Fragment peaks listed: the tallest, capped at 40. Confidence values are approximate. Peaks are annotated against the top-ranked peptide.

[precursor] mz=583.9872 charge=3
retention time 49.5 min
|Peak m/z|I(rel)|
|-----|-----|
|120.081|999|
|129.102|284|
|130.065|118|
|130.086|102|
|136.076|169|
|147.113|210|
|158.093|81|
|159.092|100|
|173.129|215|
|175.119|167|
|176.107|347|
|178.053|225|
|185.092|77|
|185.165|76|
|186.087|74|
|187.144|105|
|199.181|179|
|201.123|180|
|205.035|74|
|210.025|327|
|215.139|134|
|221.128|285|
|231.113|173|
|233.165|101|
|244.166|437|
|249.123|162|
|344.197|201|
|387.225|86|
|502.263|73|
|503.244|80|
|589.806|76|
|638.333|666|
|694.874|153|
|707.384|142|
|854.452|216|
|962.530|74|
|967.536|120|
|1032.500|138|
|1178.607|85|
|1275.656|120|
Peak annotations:
* 147.113 = y1 +K
* 244.166 = y2 +P
* 962.530 = y8
* 1178.607 = y10 +SE
* 589.806 = y10++
* 1275.656 = y11 +P
* 638.333 = y11++
* 694.874 = y12++ +L
* 249.123 = b2 +FT
* 129.102 = y1-H2O
* 130.086 = y1-NH3
* 502.263 = y4-H2O
* 231.113 = b2-H2O
* 344.197 = b3-H2O
* 221.128 = a2
* 173.129 = int. SL-CO
* 185.092 = int. PS
* 187.144 = int. TI-CO
* 201.123 = int. SL
* 215.139 = int. TI
* 120.081 = F immonium
Proposed peptide: FTILPSESLNKFEPK, probability 0.99
PTMs: none | Elemental formula: C82H128N18O24 | Monoisotopic mass: 1748.9349 Da | Error: +2.8 ppm | Bonds covered: 7 of 14 | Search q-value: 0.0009 | From protein: Ovochymase-1 (OVCH1, Q7RTY7) | Protein's organism: Homo sapiens | Neutral mass: 1748.940 Da

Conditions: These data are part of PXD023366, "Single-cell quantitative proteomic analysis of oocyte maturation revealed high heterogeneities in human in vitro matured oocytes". The sample is from Homo sapiens. Single oocytes lysed in RapiGest, reduced with DTT, alkylated with iodoacetamide, digested with trypsin, desalted on StageTips; label-free LC-MS/MS on a Q Exactive HF. Sample conditions: material: oocyte (single cell); time: metaphase II; treatment: in vivo maturation. Digestion of the proteins employed trypsin. Fragmentation by HCD; spectra measured on Q Exactive HF.